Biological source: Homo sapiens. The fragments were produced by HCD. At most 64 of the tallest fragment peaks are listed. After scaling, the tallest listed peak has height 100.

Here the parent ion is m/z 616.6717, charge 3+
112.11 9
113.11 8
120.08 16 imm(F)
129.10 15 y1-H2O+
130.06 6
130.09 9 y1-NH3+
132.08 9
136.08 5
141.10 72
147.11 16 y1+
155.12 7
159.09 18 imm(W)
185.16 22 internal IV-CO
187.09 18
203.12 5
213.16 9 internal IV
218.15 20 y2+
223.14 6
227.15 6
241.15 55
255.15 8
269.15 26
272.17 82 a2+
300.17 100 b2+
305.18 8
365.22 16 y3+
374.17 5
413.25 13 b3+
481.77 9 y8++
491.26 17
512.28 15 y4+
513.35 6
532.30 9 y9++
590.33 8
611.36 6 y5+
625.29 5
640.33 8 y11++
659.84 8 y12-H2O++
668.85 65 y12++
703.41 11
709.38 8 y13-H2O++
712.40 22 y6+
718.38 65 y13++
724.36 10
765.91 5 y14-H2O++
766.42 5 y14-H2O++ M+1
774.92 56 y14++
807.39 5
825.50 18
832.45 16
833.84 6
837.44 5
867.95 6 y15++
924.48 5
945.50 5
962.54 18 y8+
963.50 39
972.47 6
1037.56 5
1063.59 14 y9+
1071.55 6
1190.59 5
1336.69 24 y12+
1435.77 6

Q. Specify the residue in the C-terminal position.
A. K (lysine).

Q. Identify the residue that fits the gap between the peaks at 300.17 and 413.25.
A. With a residue mass of 113.08, leucine or isoleucine (L/I) matches the gap of 113.08.

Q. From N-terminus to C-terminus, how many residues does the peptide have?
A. Residues: 16.

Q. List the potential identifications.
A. IWIVGSETHLTVFFAK [almost certain]

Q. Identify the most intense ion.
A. You are looking at b2+ at m/z 300.17, which corresponds to the first 2 residues (IW), charge 1+.

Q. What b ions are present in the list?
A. b2 and b3.

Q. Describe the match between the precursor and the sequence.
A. The expected m/z is 616.6733, making the error -2.6 ppm.

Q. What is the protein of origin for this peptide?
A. Ubiquitin carboxyl-terminal hydrolase MINDY-3 (MINDY3, Q9H8M7), residues 279 to 294.